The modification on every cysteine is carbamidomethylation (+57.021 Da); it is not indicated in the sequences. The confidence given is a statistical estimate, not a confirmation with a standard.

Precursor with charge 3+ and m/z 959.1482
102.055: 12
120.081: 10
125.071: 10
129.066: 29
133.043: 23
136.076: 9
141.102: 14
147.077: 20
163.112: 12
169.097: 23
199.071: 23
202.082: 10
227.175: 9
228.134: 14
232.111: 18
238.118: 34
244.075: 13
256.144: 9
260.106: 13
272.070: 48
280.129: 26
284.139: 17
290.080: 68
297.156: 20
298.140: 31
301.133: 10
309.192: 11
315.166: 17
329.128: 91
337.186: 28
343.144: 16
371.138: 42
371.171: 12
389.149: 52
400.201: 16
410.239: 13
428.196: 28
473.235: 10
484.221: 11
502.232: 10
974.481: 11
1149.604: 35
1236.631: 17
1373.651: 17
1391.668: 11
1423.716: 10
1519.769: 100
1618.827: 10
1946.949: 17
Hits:
1) ECVLLNSIPACVPWSPYLFRPNDK | 90%
Modified residues: only the fixed ones | Chemical formula: C131H199N33O36S2 | Calculated monoisotopic mass: 2874.4197 Da | Explained intensity: 69% | Protein: Complement factor I (CFI, A0A9L0RE17) | Position in protein: 531-554 | Neutral mass: 2874.423 Da
Marked peaks:
1519.769,y12
329.128,PAC internal
290.080,b2
389.149,b3
272.070,b2-18
371.138,b3-18
1149.604,y9
428.196,PACV internal
169.097,PA internal
133.043,imm C(cam)
297.156,LNS-18 internal
232.111,CV-28 internal
315.166,LNS internal
284.139,PW internal
1236.631,y10
1946.949,y16
141.102,PA-28 internal
228.134,LN internal
260.106,CV internal
102.055,a1
371.171,PWS internal
484.221,b4-18
120.081,imm F
502.232,b4
202.082,NS internal
473.235,y4
1618.827,y13
256.144,PW-28 internal
227.175,LL internal
136.076,imm Y

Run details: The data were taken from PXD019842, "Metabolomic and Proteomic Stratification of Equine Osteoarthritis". organism=Equus caballus. Sample details: material: synovial fluid; extract: native (no depletion). Proteolysis: trypsin. Analysis was carried out on Q Exactive.